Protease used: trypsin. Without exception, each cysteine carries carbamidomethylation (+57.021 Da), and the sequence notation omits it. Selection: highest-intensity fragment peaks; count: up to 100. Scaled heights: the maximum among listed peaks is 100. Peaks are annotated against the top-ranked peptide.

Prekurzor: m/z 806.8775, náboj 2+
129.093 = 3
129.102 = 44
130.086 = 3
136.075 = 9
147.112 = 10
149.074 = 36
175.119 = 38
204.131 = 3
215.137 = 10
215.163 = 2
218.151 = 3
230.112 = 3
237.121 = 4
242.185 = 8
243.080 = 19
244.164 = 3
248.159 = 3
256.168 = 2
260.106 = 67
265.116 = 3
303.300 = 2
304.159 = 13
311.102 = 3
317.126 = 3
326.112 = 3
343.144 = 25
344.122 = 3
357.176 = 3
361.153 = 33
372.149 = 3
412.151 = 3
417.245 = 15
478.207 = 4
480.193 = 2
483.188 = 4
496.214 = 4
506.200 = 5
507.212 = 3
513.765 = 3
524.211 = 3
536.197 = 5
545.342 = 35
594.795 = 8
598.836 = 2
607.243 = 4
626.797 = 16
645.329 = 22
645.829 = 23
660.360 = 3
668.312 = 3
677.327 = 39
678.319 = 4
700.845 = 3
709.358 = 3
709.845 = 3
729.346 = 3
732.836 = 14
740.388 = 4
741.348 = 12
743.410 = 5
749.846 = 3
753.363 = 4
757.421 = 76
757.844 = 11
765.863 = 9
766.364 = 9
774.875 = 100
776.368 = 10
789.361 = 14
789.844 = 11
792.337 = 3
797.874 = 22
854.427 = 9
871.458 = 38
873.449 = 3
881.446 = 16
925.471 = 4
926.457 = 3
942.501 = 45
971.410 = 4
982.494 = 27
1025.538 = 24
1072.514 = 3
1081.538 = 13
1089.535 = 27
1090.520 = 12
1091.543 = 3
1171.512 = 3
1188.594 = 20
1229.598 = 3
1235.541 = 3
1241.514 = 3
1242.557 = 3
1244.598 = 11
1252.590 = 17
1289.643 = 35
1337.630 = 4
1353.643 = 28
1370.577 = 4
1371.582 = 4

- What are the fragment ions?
  175.119 [y1]; 304.159 [y2]; 417.245 [y3]; 545.342 [y4]; 660.360 [y5]; 757.421 [y6]; 871.458 [y7]; 942.501 [y8]; 1089.535 [y9]; 1252.590 [y10]; 626.797 [y10 2+]; 1353.643 [y11]; 677.327 [y11 2+]; 741.348 [y12 2+]; 260.106 [b2]; 361.153 [b3]; 524.211 [b4]; 740.388 [y6-NH3]; 854.427 [y7-NH3]; 925.471 [y8-NH3]; 1025.538 [y9-CH4SO]; 1072.514 [y9-NH3]; 1188.594 [y10-CH4SO]; 1289.643 [y11-CH4SO]; 645.329 [y11-CH4SO 2+]; 668.312 [y11-H2O 2+]; 709.358 [y12-CH4SO 2+]; 732.836 [y12-NH3 2+]; 243.080 [b2-NH3]; 343.144 [b3-H2O]; 344.122 [b3-NH3]; 506.200 [b4-H2O]; 792.337 [b7-CH4SO]; 774.875 [precursor-CH4SO 2+]; 797.874 [precursor-H2O 2+]; 230.112 [internal QT]; 237.121 [internal TY-CO]; 242.185 [internal KI]; 265.116 [internal TY]; 412.151 [internal TYM[Oxidation]]; 483.188 [internal TYM[Oxidation]A]; 136.075 [Y immonium]; 645.829 [y11-CH4SO 2+ isotope]

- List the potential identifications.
  MQTYM[Oxidation]ANPDKIER, probability 99%

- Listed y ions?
  y1, y2, y3, y4, y5, y6, y7, y8, y9, y10, y11 and y12.

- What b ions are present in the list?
  b2, b3 and b4.

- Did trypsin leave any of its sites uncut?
  The missed-cleavage count is 1, with no cut after K10.

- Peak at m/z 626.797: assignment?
  m/z 626.797 is labelled y10 2+, which refers to the last 10 residues (YMANPDKIER), charge 2+.